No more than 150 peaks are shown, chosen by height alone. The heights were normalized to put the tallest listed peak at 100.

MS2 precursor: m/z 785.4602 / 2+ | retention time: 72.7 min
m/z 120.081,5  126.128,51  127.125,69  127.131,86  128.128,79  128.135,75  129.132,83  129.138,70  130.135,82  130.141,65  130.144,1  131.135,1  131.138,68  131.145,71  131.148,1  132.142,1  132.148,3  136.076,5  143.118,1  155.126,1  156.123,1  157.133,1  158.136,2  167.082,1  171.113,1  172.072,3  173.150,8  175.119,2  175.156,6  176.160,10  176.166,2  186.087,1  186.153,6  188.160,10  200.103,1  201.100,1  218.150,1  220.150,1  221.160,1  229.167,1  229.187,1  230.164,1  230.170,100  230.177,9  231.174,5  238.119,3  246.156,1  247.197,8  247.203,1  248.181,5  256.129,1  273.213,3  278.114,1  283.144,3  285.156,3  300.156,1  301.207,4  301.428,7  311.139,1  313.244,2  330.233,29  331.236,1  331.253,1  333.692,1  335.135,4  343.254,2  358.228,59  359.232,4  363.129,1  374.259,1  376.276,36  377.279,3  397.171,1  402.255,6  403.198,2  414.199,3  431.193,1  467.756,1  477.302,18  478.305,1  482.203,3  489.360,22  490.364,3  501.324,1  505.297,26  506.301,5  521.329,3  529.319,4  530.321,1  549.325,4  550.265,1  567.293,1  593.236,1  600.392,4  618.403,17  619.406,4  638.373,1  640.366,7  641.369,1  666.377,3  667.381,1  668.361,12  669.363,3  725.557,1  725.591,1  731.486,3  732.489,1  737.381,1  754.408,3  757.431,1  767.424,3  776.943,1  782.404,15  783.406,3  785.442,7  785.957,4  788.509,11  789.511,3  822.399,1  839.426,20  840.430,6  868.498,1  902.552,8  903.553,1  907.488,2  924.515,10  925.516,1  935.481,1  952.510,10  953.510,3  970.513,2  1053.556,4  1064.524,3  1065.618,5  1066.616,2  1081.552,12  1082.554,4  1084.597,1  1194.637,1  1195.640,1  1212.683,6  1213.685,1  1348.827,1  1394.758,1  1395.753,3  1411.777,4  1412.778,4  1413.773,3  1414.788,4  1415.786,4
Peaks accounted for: 376.276: y1+ | 489.360: y2+ | 618.403: y3+ | 731.486: y4+ | 788.509: y5+ | 902.552: y6+ | 1065.618: y7+ | 1212.683: y8+ | 358.228: b1+ | 505.297: b2+ | 668.361: b3+ | 782.404: b4+ | 839.426: b5+ | 952.510: b6+ | 1081.552: b7+ | 1194.637: b8+ | 600.392: y3-H2O+ | 822.399: b5-NH3+ | 935.481: b6-NH3+ | 1064.524: b7-NH3+ | 330.233: a1+ | 477.302: a2+ | 640.366: a3+ | 754.408: a4+ | 924.515: a6+ | 1053.556: a7+ | 776.943: prec-NH3++ | 143.118: internal GI-CO | 171.113: internal GI | 172.072: internal NG | 278.114: internal YN | 283.144: internal FY-CO | 285.156: internal NGI | 300.156: internal GIE | 311.139: internal FY | 335.135: internal YNG | 414.199: internal NGIE | 482.203: internal FYNG | 120.081: immonium F | 136.076: immonium Y | 230.170: whole tag | 126.128: tag reporter | 127.125: tag reporter | 127.131: tag reporter | 128.128: tag reporter | 128.135: tag reporter | 129.132: tag reporter | 129.138: tag reporter | 130.135: tag reporter | 130.141: tag reporter | 130.144: tag reporter | 131.135: tag reporter | 131.138: tag reporter | 131.145: tag reporter | 131.148: tag reporter | 132.142: tag reporter isotope | 132.148: tag reporter isotope | 231.174: whole tag isotope | 331.236: a1+ isotope | 359.232: b1+ isotope | 377.279: y1+ isotope | 478.305: a2+ isotope | 490.364: y2+ isotope | 506.301: b2+ isotope | 619.406: y3+ isotope | 641.369: a3+ isotope | 669.363: b3+ isotope | 732.489: y4+ isotope | 783.406: b4+ isotope | 789.511: y5+ isotope | 840.430: b5+ isotope | 903.553: y6+ isotope | 925.516: a6+ isotope | 953.510: b6+ isotope | 1066.616: y7+ isotope | 1082.554: b7+ isotope | 1195.640: b8+ isotope | 1213.685: y8+ isotope
Putative IDs:
1) [+229.1629]-QFYNGIEIK[+229.1629] (confidence 0.99)
Protein's organism: Mus musculus

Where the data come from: The sample derives from Mus musculus. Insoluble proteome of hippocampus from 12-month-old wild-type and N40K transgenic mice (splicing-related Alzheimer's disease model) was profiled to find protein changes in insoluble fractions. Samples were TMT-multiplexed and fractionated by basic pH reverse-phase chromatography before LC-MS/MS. Recorded for this sample: run type: fraction series; material: hippocampus; time: 12 months of age; extract: RIPA-insoluble fraction (8 M urea, 2% SDS); tmt mix: wild type and N40K transgenic; fraction: 15. Protease used: trypsin. Spectra from Q Exactive HF, fragmentation method HCD.